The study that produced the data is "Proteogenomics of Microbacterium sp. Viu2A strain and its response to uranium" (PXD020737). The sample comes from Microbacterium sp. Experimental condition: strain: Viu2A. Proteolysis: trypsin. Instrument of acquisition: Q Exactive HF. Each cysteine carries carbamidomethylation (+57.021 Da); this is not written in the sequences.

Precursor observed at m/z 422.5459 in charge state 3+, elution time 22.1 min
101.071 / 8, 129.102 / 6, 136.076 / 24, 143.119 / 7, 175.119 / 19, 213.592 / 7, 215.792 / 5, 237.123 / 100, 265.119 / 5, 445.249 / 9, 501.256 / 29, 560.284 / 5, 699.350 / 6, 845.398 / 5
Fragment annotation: 175.119 is y1, 445.249 is y4, 560.284 is y5, 501.256 is y9++, 265.119 is b2, 699.350 is y6-NH3, 237.123 is a2, 101.071 is immonium Q, 136.076 is immonium Y
Best hit: TYAVDRDAAQR
P(correct): 90%
Runners-up: none found
Modifications: none
Molecular formula: C52H84N18O19
Precursor mass error: -0.1 ppm
Share of listed intensity explained: 87%
Cleavages seen: 4 of 10
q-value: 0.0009